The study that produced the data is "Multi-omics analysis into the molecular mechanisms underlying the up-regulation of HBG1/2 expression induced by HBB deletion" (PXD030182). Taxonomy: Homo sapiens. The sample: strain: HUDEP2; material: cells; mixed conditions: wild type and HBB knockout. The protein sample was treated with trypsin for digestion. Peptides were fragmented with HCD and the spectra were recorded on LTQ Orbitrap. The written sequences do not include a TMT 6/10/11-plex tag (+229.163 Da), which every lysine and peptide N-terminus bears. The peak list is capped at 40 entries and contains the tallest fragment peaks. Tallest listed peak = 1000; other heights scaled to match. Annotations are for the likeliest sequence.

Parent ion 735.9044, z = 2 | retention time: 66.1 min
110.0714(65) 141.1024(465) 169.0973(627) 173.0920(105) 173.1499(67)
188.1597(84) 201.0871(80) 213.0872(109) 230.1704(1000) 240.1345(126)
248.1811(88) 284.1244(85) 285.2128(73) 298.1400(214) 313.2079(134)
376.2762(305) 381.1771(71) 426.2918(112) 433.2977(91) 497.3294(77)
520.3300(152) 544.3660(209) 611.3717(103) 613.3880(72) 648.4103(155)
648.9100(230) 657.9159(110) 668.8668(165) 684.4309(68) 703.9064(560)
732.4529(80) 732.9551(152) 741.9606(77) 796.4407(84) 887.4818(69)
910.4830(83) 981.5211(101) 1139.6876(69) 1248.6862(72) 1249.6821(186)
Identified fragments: 230.17 intact tag, 376.28 y(1), 426.29 b(2)-64, 433.30 y(2), 497.33 b(3)-64, 520.33 y(3), 611.37 b(4)-64, 703.91 prec-64^2+, 796.44 y(5), 887.48 b(6)-64, 910.48 y(6), 981.52 y(7)
Rank 1: M[Oxidation]LANFESGK, 0.90
Modifications: oxidation on M1; Chemical formula: C59[13C]8H109N13[15N]2O19S; Explained intensity: 40%; Backbone bonds with an ion: 6 of 8; From protein: Probable ATP-dependent RNA helicase DDX23 (DDX23, Q9BUQ8); Position in protein: 588-596; Observed mass: 1469.794 Da